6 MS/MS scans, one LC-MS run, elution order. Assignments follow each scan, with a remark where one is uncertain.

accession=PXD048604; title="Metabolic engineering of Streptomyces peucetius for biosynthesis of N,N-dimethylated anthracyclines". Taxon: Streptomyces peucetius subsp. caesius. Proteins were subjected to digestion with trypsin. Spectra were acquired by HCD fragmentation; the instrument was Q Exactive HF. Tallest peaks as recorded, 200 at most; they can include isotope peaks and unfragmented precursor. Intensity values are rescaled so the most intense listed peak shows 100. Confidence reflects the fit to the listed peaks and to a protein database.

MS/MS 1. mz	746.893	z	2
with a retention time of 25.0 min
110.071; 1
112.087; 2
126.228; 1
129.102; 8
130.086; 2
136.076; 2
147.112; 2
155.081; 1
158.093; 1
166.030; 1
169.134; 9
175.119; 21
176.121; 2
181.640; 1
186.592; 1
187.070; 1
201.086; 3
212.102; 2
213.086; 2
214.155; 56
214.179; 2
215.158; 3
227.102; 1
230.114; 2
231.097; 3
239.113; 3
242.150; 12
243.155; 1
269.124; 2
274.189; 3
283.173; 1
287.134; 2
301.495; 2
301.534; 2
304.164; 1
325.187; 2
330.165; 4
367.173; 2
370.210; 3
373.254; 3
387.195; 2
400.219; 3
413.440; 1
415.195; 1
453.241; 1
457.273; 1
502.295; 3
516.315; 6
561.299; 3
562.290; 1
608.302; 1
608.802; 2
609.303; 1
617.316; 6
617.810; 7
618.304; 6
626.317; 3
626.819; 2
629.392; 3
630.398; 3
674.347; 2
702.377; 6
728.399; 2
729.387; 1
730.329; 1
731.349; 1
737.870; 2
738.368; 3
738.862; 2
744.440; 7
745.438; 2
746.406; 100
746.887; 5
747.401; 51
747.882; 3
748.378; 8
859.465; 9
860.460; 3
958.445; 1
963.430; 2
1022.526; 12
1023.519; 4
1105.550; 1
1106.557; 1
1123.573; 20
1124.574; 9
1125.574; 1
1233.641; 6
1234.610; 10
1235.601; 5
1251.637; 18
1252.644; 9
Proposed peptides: none found

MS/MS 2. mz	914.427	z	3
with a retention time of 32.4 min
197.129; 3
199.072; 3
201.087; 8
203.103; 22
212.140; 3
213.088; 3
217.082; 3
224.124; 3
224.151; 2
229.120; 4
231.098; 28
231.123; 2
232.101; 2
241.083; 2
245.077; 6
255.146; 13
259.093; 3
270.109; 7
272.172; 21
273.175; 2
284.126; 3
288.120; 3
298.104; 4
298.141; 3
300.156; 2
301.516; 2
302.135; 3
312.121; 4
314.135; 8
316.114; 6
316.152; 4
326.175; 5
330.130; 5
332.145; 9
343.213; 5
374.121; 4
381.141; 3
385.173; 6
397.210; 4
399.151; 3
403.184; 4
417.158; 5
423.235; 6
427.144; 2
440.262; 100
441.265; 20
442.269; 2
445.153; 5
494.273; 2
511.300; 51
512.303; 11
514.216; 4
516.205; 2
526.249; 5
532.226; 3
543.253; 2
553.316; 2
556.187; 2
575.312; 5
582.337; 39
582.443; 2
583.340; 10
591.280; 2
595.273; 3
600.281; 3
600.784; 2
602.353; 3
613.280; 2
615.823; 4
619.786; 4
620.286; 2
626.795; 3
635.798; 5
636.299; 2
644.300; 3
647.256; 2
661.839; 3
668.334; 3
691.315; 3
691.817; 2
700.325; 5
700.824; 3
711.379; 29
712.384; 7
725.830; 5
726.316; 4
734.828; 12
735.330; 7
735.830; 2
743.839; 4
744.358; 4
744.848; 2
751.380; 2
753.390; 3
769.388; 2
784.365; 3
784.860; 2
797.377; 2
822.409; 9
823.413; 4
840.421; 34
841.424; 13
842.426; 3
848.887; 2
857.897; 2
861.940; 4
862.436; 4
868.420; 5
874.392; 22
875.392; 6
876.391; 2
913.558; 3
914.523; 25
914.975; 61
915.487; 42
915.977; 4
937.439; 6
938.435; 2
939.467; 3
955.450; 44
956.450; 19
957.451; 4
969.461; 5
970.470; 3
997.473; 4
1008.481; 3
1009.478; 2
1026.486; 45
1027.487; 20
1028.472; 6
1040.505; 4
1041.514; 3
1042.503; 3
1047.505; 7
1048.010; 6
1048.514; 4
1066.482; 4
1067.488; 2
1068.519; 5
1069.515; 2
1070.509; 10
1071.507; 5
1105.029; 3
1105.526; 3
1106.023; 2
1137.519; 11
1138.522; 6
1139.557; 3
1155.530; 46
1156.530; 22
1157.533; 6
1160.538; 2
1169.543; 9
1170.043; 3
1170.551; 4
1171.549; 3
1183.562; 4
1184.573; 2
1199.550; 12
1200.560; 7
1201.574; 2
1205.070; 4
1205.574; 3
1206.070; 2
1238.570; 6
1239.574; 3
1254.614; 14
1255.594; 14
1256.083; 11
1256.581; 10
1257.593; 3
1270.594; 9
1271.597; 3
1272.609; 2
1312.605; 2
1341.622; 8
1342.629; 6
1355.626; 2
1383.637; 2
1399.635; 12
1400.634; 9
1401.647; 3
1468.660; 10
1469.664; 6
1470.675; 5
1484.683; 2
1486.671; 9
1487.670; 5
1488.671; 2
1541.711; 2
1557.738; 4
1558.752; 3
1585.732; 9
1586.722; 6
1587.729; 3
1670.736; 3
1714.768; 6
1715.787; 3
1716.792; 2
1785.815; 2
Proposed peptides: unassigned

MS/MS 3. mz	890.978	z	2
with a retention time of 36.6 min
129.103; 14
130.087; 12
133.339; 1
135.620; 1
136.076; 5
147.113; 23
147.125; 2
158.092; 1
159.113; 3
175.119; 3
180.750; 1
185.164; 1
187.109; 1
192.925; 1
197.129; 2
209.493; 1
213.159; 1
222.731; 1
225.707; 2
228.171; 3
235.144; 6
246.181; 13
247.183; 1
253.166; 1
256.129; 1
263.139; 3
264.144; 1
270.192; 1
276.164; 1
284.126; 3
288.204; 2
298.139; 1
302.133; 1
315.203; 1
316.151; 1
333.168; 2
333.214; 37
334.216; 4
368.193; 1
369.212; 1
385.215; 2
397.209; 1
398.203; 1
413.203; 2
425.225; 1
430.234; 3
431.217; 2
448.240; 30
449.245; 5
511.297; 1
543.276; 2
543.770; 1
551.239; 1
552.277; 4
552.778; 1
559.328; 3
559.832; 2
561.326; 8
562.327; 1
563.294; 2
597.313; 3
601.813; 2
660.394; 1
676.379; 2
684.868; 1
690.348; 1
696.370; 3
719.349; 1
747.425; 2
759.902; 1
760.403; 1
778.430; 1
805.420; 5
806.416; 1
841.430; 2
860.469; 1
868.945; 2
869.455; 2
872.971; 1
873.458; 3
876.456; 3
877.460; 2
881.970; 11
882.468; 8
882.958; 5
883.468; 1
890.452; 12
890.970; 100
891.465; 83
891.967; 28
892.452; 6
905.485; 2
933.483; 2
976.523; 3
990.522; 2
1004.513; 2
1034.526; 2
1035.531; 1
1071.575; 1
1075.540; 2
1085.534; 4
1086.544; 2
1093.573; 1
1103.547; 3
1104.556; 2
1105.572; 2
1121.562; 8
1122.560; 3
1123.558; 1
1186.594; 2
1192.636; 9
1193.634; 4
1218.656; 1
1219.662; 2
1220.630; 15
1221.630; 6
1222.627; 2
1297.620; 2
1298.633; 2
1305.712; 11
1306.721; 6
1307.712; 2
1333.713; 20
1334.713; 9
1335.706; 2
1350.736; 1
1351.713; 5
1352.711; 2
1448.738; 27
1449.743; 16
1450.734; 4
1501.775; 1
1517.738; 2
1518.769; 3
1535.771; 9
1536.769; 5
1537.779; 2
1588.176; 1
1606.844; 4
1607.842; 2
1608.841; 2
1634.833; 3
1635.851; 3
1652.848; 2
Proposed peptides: not identified

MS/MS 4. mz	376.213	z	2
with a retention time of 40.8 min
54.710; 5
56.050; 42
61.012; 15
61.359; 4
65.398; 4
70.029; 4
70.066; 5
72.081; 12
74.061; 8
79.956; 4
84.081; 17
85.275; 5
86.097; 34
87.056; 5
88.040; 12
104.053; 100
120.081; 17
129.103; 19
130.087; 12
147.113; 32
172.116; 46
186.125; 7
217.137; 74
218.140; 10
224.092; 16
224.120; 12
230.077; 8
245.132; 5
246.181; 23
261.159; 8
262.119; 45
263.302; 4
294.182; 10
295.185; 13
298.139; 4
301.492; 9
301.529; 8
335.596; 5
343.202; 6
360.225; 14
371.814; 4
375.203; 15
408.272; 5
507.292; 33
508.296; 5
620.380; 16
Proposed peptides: no peptide assigned

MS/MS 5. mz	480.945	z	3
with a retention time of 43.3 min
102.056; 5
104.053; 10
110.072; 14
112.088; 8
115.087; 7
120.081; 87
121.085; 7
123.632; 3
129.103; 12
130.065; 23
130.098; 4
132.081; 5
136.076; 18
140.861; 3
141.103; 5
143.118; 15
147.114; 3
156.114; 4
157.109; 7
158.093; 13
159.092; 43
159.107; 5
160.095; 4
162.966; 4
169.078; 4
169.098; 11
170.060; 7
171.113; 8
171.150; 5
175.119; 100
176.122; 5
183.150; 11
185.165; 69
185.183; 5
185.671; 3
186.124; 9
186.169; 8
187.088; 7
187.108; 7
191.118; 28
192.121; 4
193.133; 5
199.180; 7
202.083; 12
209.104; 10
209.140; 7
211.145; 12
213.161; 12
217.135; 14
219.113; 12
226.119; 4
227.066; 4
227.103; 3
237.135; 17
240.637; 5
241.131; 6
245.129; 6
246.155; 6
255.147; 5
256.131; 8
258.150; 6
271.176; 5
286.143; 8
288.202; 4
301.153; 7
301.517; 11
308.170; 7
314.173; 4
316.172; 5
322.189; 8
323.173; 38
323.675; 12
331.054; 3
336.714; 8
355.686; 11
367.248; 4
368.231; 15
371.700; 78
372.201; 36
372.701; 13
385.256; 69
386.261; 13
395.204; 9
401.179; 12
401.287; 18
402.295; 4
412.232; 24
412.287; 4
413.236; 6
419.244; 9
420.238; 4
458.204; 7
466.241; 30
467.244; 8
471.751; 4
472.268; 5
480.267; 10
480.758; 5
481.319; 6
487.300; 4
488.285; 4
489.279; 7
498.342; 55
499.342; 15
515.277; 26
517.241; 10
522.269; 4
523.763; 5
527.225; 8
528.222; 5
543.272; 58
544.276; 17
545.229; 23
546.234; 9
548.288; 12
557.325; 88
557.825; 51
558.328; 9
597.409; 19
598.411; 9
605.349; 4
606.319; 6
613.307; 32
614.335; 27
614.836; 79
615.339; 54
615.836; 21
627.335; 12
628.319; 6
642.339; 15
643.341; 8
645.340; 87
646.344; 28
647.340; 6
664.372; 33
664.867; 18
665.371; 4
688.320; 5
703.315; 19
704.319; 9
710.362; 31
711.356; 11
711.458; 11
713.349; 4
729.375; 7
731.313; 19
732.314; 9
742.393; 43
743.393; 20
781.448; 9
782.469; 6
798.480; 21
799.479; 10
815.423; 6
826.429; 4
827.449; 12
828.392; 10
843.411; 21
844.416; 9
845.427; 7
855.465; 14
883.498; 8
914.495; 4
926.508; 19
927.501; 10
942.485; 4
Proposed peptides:
- IVDGIAAERDLLR	highly likely, 95%
Chemical formula: C62H109N19O20 | Intensity explained: 26%
Annotated peaks: 175.119 = y1 +R; 288.202 = y2 +L; 401.287 = y3 +L; 336.714 = y5(2+) +RD; 472.268 = y8(2+) +AAE; 557.325 = y10(2+) +GI; 614.836 = y11(2+) +D; 664.372 = y12(2+) +V; 213.161 = b2 +IV; 157.109 = y1-H2O; 158.093 = y1-NH3; 271.176 = y2-NH3; 855.465 = y7-NH3; 926.508 = y8-NH3; 606.319 = y11-NH3(2+); 185.165 = a2; 401.179 = ERD internal; 102.056 = imm. E; 112.088 = imm. R-NH3; 176.122 = y1 M+1; 557.825 = y10(2+) M+1; 558.328 = y10(2+) M+2; 615.339 = y11(2+) M+1; 615.836 = y11(2+) M+2
Another precursor seems to contribute: RTPGMVSNVLPLR (3+, m/z 480.61): 385.256 = y3; 412.232 = b4; 498.342 = y4; 543.272 = b5; 597.409 = y5; 642.339 = b6; 711.458 = y6; 729.375 = b7; 798.480 = y7; 843.411 = b8; 942.485 = b9

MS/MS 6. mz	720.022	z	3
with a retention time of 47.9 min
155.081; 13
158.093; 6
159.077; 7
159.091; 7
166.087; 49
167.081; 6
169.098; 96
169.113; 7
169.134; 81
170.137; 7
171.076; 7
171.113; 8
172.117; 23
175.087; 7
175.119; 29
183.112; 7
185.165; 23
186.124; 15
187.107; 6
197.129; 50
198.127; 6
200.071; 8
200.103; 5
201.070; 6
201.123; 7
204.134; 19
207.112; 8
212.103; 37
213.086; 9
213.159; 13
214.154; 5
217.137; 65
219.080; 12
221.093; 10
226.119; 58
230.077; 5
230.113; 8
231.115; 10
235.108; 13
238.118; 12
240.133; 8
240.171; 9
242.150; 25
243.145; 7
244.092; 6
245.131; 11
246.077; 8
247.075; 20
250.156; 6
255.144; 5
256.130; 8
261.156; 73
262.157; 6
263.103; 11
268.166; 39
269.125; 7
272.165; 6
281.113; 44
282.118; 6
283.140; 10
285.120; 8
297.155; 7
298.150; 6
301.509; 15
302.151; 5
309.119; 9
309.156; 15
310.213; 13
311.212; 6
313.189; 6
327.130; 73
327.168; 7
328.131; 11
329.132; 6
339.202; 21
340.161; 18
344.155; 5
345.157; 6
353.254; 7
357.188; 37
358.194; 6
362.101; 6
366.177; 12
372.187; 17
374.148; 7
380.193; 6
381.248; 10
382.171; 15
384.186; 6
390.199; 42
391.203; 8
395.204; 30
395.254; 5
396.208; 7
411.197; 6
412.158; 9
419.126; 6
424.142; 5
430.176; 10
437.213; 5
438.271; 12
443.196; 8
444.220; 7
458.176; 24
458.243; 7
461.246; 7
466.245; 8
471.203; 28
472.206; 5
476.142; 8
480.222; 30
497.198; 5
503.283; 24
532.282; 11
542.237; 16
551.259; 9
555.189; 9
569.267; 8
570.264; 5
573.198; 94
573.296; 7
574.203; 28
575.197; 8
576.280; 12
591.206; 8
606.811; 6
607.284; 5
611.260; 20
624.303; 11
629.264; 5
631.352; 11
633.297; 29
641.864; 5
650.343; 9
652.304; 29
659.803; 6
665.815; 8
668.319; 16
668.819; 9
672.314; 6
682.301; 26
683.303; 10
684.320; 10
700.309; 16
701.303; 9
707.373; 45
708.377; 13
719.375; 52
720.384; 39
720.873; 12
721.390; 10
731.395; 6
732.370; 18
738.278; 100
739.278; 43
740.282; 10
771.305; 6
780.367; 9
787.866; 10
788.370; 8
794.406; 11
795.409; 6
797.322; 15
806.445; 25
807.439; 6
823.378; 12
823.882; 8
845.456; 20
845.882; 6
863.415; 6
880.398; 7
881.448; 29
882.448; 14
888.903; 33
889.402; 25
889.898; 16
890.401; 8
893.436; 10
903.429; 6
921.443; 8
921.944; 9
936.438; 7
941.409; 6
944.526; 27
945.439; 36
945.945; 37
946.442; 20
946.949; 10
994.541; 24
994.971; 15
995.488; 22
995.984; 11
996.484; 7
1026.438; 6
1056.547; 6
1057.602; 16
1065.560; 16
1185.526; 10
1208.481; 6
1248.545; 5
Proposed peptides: no peptide assigned